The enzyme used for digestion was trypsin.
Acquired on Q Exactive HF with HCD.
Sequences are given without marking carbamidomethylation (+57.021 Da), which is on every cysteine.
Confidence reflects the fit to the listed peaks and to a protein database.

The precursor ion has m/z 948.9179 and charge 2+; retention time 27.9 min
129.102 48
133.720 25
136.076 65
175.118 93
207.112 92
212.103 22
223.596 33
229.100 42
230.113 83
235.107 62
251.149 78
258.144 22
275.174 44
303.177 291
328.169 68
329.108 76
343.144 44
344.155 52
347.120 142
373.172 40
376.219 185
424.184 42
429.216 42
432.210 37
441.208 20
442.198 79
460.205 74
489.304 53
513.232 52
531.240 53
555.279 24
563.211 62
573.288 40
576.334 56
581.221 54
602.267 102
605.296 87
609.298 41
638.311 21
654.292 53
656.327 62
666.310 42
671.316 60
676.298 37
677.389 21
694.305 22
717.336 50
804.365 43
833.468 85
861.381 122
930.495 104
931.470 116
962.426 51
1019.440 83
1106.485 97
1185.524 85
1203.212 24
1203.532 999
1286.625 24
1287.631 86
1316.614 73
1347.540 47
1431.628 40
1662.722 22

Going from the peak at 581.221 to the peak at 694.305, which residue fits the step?
The two peaks differ by 113.084; this matches leucine or isoleucine (L/I), residue mass 113.084.

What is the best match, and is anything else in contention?
AYSGSDLPSGTGSGGGGADGAR (confidence 0.99)

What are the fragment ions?
175.118 -> y1 +R; 303.177 -> y3 +GA; 717.336 -> y9; 804.365 -> y10 +S; 861.381 -> y11 +G; 962.426 -> y12 +T; 1019.440 -> y13 +G; 1106.485 -> y14 +S; 1203.532 -> y15 +P; 602.267 -> y15++; 1316.614 -> y16 +L; 1431.628 -> y17 +D; 1662.722 -> y20 +SGS; 235.107 -> b2 +AY; 581.221 -> b6; 694.305 -> b7 +L; 1185.524 -> y15-H2O; 563.211 -> b6-H2O; 676.298 -> b7-H2O; 207.112 -> a2; 666.310 -> a7; 347.120 -> internal-SGSD; 373.172 -> internal-GSDL; 136.076 -> Imm-Y

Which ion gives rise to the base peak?
m/z 1203.532 is labelled y15, which refers to the last 15 residues (PSGTGSGGGGADGAR), charge 1+.

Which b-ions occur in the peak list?
b2, b6 and b7.

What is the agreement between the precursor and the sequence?
Using the theoretical m/z of 948.9196, one obtains an error of -1.7 ppm.

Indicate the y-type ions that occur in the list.
y1, y3, y9, y10, y11, y12, y13, y14, y15, y16, y17 and y20.